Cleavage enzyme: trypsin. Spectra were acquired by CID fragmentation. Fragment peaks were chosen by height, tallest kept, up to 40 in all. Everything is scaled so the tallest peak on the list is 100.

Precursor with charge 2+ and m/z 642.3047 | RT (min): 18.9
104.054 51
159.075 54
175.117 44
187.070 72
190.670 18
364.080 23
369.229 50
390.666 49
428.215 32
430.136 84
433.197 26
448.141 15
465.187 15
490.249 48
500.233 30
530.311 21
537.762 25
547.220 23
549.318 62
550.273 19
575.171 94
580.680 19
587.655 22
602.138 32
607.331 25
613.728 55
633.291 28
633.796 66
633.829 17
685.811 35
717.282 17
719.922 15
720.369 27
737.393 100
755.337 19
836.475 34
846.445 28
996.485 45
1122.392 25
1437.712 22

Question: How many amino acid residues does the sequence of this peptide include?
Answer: Residue count: 11.

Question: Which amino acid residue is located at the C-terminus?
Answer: R, that is, arginine.

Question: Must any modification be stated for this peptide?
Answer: Yes: carbamidomethylation on C4.

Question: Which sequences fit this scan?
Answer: DATC(+57.02)VSTFLNR
Match confidence: 99%

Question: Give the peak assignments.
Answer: 159.075 a2+ | 175.117 y1+ | 187.070 b2+ | 430.136 b4-H2O+ | 547.220 b5+ | 549.318 y4+ | 633.291 precursor-H2O++ | 633.796 precursor-NH3++ | 717.282 b7-H2O+ | 720.369 y6-NH3+ | 737.393 y6+ | 836.475 y7+ | 996.485 y8+

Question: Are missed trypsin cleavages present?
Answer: Missed sites: 0.